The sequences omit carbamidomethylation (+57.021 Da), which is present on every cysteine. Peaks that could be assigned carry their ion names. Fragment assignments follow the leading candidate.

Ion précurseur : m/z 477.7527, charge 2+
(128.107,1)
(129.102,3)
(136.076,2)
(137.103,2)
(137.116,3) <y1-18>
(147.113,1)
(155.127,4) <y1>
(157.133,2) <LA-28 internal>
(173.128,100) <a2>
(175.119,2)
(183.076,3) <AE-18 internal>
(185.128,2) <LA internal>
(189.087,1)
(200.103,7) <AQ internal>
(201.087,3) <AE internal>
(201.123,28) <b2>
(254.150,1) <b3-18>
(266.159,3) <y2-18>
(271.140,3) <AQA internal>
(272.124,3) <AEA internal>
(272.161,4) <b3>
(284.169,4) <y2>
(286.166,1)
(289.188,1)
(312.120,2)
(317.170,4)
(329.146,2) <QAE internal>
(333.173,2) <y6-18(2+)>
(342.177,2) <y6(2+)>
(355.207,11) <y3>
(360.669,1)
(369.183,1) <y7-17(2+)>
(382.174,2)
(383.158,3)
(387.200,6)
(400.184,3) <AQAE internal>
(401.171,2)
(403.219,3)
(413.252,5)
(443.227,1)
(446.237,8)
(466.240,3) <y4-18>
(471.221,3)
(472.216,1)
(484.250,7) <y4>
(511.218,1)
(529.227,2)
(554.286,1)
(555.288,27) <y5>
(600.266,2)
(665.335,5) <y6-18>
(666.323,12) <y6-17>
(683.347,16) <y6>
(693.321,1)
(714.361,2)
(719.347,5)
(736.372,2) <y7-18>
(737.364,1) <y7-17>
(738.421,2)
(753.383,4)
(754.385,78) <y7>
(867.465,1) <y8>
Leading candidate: SLAQAEAEK(+8)
Confidence in the match: very high, 99%
Modifications: a heavy SILAC label on K9 | Molecular formula: C33[13C]6H67N9[15N]2O16 | Monoisotopic mass: 953.4909 Da | Explained intensity: 82% | Backbone bonds with an ion: 8 of 8 | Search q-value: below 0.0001 | Organism: Homo sapiens

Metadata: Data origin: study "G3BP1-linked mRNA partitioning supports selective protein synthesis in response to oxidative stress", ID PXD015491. The sample is from Homo sapiens. The sample: strain: PC-3; material: cells; extract: streptavidin pull-down of APEX-biotinylated proteins; silac mix: light empty-vector APEX control and heavy APEX-G3BP1. Digestion protease: trypsin. Note that the data were acquired on Orbitrap Fusion Lumos with HCD fragmentation.